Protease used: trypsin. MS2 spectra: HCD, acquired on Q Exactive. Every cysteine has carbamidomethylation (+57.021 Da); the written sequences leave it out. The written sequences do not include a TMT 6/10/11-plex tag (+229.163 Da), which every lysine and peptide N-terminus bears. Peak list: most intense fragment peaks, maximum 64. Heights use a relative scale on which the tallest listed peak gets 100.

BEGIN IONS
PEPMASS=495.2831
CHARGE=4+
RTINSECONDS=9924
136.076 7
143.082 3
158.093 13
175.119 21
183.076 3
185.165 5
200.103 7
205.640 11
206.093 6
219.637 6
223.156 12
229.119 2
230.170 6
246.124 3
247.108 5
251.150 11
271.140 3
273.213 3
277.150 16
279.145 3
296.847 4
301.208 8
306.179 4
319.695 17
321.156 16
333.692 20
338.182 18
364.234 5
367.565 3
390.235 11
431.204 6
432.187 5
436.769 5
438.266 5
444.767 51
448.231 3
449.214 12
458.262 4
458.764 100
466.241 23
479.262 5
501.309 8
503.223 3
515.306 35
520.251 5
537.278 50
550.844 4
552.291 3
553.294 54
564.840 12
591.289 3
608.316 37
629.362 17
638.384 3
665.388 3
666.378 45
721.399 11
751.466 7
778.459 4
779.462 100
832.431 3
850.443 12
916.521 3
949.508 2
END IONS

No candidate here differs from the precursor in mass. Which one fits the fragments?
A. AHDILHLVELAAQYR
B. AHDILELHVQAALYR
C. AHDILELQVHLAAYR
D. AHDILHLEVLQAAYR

A: AHDILHLVELAAQYR. The b and y ions that match come to 23 for A, 14 for B, 12 for C and 19 for D.

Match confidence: high
Ion assignments: 136.076 = immonium Y, 143.082 = internal AA, 158.093 = y1-NH3, 175.119 = y1, 200.103 = internal AQ, 219.637 = b2++, 223.156 = internal LH-CO, 229.119 = internal DI, 230.170 = whole tag, 251.150 = internal LH, 271.140 = internal AAQ, 273.213 = a1, 277.150 = b3++, 301.208 = b1, 306.179 = b6+++, 321.156 = y2-NH3, 333.692 = b4++, 338.182 = y2, 364.234 = internal ILH, 390.235 = b5++, 438.266 = b2, 448.231 = y3-H2O, 449.214 = y3-NH3, 458.764 = b6++, 466.241 = y3, 479.262 = internal HDIL, 515.306 = b7++, 520.251 = y4-NH3, 537.278 = y4, 553.294 = b3, 564.840 = b8++, 591.289 = y5-NH3, 608.316 = y5, 629.362 = b9++, 638.384 = a4, 666.378 = b4, 721.399 = y6, 751.466 = a5, 779.462 = b5, 832.431 = y7-H2O, 850.443 = y7, 916.521 = b6, 949.508 = y8